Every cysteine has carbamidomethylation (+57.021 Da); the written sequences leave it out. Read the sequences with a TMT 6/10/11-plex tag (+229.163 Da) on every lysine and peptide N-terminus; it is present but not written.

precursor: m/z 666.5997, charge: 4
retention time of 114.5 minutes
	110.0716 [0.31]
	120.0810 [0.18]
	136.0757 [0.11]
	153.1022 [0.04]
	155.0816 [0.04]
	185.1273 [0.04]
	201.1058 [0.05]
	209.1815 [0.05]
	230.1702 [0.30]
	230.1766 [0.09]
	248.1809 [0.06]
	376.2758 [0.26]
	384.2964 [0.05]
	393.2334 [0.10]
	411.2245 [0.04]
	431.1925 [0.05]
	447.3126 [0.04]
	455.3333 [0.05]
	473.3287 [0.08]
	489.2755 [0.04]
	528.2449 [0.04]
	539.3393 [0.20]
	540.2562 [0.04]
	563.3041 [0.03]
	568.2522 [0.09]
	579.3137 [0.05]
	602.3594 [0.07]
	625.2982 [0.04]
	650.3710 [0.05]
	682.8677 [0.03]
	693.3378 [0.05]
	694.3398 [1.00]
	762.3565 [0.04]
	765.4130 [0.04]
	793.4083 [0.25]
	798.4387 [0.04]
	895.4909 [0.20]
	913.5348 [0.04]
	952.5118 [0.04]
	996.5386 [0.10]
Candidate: YWDVPPPGFEHITPMQYK [0.99]
PTMs: only the fixed ones
Formula: C122[13C]8H185N25[15N]2O31S
Share of listed intensity explained: 78%
Source protein: Splicing factor U2AF 65 kDa subunit (U2AF2, P26368)
Location: 91-108
Taxon: Homo sapiens
Precursor neutral mass: 2662.370 Da
Order not fixed by the main ion series: P5-I12, M15-Q16
Peak identities: immonium H (110.0716); immonium F (120.0810); immonium Y (136.0757); int(PG) (155.0816); cleaved tag (230.1702); y1+ (376.2758); b1+ (393.2334); int(PGFE) (431.1925); int(PPGFE) (528.2449); y2+ (539.3393); int(PGFEH) (568.2522); b2+ (579.3137); int(PPPGFE) (625.2982); y3-NH3+ (650.3710); b3+ (694.3398); a4+ (765.4130); b4+ (793.4083); y4+ (798.4387); y5+ (895.4909); y6+ (996.5386)

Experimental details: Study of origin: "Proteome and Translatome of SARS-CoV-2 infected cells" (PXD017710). The sample material stems from Homo sapiens. The protease used was trypsin. Run on Q Exactive HF, fragmented with HCD.